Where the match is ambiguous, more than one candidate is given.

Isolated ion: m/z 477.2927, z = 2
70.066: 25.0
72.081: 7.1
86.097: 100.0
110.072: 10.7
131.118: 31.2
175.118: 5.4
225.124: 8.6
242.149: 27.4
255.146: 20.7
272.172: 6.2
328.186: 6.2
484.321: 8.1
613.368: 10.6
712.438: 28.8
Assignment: LQVEVLPR
Certainty: very high, 99%
PTMs: none
Precursor mass error: +0.3 ppm
Intensity explained: 86%
Cleavages seen: 5 of 7
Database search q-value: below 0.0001
Neutral mass: 952.571 Da
Order taken from the database: L1-Q2, V5-L6
Annotated peaks: 175.118 is y1+, 272.172 is y2+, 484.321 is y4+, 613.368 is y5+, 712.438 is y6+, 242.149 is b2+, 255.146 is y2-NH3+, 225.124 is b2-NH3+, 328.186 is VEV internal, 70.066 is immonium P, 72.081 is immonium V, 86.097 is immonium L/I

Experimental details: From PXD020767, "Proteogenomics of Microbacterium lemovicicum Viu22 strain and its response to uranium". Sampled organism(s): Microbacterium sp. LEw-1055. Sample conditions: strain: Viu22. The peptides result from digestion with trypsin. The measurements were made on Q Exactive HF.